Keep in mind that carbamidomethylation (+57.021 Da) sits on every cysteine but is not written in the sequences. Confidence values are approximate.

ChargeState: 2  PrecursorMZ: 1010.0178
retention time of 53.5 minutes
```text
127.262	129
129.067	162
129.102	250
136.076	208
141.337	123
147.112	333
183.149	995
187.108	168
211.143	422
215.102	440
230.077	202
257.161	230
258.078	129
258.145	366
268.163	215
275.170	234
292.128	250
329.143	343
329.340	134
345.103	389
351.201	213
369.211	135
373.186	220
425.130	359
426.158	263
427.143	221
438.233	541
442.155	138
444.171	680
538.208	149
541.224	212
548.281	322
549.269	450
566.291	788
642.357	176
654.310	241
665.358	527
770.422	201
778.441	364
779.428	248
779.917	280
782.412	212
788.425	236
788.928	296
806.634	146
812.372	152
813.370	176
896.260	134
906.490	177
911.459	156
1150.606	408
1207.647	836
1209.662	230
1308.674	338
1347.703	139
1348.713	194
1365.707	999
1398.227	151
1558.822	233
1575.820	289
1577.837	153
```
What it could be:
1. VDNDPIGTGPFQLVQYQK (0.99)
Molecular formula: C91H139N23O29
Bonds covered: 15 of 17
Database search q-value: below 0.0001
Neutral mass: 2018.021 Da
Ion assignments:
```text
127.262	129 (none)
129.067	162 (none)
129.102	250 (y1-H2O)
136.076	208 (Y immonium)
141.337	123 (none)
147.112	333 (y1)
183.149	995 (int. PI-CO)
187.108	168 (a2)
211.143	422 (int. PI)
215.102	440 (b2)
230.077	202 (int. DN)
257.161	230 (y2-H2O)
258.078	129 (none)
258.145	366 (y2-NH3)
268.163	215 (int. PIG)
275.170	234 (y2)
292.128	250 (int. QY)
329.143	343 (b3)
329.340	134 (none)
345.103	389 (int. DND)
351.201	213 (none)
369.211	135 (int. PIGT)
373.186	220 (int. PFQ)
425.130	359 (none)
426.158	263 (b4-H2O)
427.143	221 (b4-NH3)
438.233	541 (y3)
442.155	138 (int. DNDP)
444.171	680 (b4)
538.208	149 (none)
541.224	212 (b5)
548.281	322 (y4-H2O)
549.269	450 (y4-NH3)
566.291	788 (y4)
642.357	176 (none)
654.310	241 (b6)
665.358	527 (y5)
770.422	201 (none)
778.441	364 (y6)
779.428	248 (y14-H2O 2+)
779.917	280 (y14-NH3 2+)
782.412	212 (none)
788.425	236 (y14 2+)
788.928	296 (y14 2+ isotope)
806.634	146 (none)
812.372	152 (b8)
813.370	176 (none)
896.260	134 (none)
906.490	177 (y7)
911.459	156 (none)
1150.606	408 (y9)
1207.647	836 (y10)
1209.662	230 (none)
1308.674	338 (y11)
1347.703	139 (y12-H2O)
1348.713	194 (y12-H2O isotope)
1365.707	999 (y12)
1398.227	151 (none)
1558.822	233 (y14-NH3)
1575.820	289 (none)
1577.837	153 (none)
```

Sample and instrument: The peptides result from digestion with trypsin. Acquisition details: instrument Q Exactive, fragmentation HCD.